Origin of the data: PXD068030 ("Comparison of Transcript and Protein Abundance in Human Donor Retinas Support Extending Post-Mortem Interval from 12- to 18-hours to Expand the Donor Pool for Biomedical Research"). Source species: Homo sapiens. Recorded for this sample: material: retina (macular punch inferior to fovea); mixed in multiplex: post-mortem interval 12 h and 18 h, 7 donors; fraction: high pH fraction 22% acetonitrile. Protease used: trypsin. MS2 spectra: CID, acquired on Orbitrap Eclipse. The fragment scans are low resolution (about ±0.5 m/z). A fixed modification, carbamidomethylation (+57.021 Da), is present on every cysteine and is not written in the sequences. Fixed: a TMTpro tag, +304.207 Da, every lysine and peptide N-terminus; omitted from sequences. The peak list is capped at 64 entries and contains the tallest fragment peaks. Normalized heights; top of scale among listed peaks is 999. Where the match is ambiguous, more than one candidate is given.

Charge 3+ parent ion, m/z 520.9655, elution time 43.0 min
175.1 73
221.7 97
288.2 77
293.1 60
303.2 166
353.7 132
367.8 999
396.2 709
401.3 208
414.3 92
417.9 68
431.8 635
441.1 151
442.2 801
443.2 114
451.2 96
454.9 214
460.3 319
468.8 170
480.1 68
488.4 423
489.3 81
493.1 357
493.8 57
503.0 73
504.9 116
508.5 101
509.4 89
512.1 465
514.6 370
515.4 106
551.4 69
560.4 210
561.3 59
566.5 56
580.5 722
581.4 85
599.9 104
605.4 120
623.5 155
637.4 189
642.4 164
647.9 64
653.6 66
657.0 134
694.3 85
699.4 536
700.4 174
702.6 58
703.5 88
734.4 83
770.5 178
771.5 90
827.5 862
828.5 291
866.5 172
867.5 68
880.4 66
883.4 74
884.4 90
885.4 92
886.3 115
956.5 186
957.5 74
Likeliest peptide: HYEGAGQILIR, probability 0.99
Chemical formula: C64[13C]7H114N18[15N]2O19
Error: +0.1 ppm
Bond coverage: 9 of 10
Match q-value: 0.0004
Source protein: L-fucose kinase (FCSK, Q8N0W3)
Position in protein: 673-683
Residues whose order the peaks leave open: Q7-I8
Peak labels:
| m/z | ion |
|---|---|
| 175.1 | y1+ |
| 221.7 | b1++ |
| 288.2 | y2+ |
| 303.2 | b2++ |
| 367.8 | b3++ |
| 396.2 | b4++ |
| 401.3 | y3+ |
| 414.3 | a1+ or y8++ |
| 431.8 | b5++ |
| 442.2 | b1+ |
| 443.2 | b1+ isotope |
| 451.2 | b6-H2O++ |
| 460.3 | b6++ |
| 551.4 | y10-H2O++ |
| 560.4 | y10++ |
| 580.5 | b8++ |
| 605.4 | b2+ |
| 637.4 | b9++ |
| 642.4 | y5+ |
| 699.4 | y6+ |
| 700.4 | y6+ isotope |
| 734.4 | b3+ |
| 770.5 | y7+ |
| 771.5 | y7+ isotope |
| 827.5 | y8+ |
| 828.5 | y8+ isotope |
| 956.5 | y9+ |
| 957.5 | y9+ isotope |